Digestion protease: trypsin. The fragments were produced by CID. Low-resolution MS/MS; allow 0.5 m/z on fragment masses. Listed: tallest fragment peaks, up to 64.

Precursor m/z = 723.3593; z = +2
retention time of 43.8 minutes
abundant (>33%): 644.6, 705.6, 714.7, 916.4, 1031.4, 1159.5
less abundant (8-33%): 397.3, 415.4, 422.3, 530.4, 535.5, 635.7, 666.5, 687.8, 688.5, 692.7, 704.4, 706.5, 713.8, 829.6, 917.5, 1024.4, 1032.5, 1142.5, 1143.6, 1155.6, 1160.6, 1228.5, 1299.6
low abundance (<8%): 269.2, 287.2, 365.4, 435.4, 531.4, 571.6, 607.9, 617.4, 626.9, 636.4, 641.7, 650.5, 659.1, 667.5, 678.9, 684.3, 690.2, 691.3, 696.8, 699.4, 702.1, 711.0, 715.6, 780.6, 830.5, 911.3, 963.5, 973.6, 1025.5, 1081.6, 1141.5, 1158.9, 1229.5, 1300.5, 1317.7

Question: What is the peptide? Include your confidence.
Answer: ASKQDSYMLGFAK (prob. 0.99)

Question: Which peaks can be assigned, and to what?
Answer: y11 2+ at 644.6, precursor-H2O 2+ at 714.7, y10 at 1159.5, y9 at 1031.4, y8 at 916.4, y10 isotope at 1160.6, b5 at 530.4, y12 2+ at 687.8, y4 at 422.3, y10-NH3 at 1142.5, y9 isotope at 1032.5, y5 at 535.5, y8 isotope at 917.5, b9 at 1024.4, b4 or y7 2+ at 415.4, b12 at 1299.6, b11 at 1228.5, y6 at 666.5, y7 at 829.6, b4-H2O at 397.3, y10-NH3 isotope at 1143.6, b8 at 911.3, b9 isotope at 1025.5, y10-H2O at 1141.5, b11 isotope at 1229.5, b5 isotope at 531.4, b10 at 1081.6, y6 isotope at 667.5, b12 isotope at 1300.5, b6 at 617.4, y7 isotope at 830.5, y3 at 365.4, b3-H2O at 269.2, b3 at 287.2

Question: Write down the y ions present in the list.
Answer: y3, y4, y5, y6, y7, y8, y9, y10, y11 and y12.